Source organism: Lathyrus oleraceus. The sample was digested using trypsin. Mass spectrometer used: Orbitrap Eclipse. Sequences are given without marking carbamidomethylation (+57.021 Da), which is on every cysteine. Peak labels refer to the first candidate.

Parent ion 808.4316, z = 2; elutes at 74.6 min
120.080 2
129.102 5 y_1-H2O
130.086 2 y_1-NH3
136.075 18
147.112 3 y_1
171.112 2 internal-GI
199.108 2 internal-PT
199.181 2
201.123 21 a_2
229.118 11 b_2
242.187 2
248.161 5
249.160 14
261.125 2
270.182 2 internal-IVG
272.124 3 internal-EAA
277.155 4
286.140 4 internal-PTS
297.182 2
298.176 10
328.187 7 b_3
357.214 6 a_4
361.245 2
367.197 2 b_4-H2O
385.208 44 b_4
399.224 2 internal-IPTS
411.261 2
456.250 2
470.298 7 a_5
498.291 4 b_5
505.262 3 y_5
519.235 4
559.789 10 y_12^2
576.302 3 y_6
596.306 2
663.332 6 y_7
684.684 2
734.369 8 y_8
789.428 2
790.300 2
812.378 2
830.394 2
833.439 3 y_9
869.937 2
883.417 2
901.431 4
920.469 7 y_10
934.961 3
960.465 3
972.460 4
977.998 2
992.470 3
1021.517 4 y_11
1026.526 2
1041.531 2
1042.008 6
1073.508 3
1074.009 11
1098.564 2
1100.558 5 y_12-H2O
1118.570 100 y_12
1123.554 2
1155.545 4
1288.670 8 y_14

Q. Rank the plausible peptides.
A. DIVGIPTSVASASEAAK - 0.99